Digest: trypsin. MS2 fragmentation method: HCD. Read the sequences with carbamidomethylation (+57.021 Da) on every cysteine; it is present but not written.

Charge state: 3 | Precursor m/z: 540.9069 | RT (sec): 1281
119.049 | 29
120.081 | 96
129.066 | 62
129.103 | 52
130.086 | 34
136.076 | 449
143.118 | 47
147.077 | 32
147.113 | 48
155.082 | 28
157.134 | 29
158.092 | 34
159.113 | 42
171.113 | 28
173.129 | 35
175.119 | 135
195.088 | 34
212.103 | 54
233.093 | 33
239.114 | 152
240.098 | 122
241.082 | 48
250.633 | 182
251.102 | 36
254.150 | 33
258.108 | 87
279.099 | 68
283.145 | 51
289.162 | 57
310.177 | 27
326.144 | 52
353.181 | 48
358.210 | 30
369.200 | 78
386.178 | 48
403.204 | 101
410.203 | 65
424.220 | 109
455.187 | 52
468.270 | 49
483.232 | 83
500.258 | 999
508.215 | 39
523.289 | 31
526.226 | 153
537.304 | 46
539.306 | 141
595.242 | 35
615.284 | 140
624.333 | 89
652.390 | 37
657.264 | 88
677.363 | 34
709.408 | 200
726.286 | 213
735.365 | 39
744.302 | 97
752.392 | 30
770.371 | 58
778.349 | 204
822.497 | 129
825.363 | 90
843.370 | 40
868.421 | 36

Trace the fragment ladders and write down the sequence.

The precursor has m/z 540.9069 and charge 3+, which gives a neutral mass of 1619.699 Da.

y series (read from the C-terminus; start 19.018, water plus a proton):
y1 175.119: +156.101 = R
y 289.162: +114.043 = a mass that would fit N, or G + G
y 403.204: +114.042 = N
y 500.258: +97.054 = P
y 615.284: +115.026 = D
y 778.349: +163.065 = Y
The last y ion falls 842.36 short of MH+, which corresponds to an unresolved gap

We read the b series from the N-terminus, starting from a proton (1.007):
b2 239.114: +238.107 = a mass that would fit H + T
b3 326.144: +87.030 = S
b4 455.187: +129.043 = E
b5 526.226: +71.039 = A
b6 657.264: +131.038 = M
b7 744.302: +87.038 = S
b8 843.370: +99.068 = V

So far the sequence reads (238.107 Da)SEAMSVYDPN(114.043 Da)R, with masses in place of the unread parts.

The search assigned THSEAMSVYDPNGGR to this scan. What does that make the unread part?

- TH: calculated 238.107, observed 238.107
- GG: calculated 114.043, observed 114.043
Whole peptide: calculated 1619.700 Da, measured 1619.699.

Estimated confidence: confident, 99%
Assignments: y1 (175.12), y3 (289.16), y4 (403.20), y5 (500.26), y5^2+ (250.63), y6 (615.28), y7 (778.35), b2 (239.11), b3 (326.14), b4 (455.19), b5 (526.23), b6 (657.26), b7 (744.30), b8 (843.37), y1-NH3 (158.09), y4-NH3 (386.18), y5-NH3 (483.23), b5-H2O (508.22), b7-H2O (726.29), b8-H2O (825.36), internal PN (212.10), internal YD-CO (251.10), internal YD (279.10), imm(Y) (136.08)
Apparently also in the isolation window: EQLGLAVGHR (2+), giving b2 (258.11), y3 (369.20), y4 (468.27), y5 (539.31), y6 (652.39), y7 (709.41), y8 (822.50)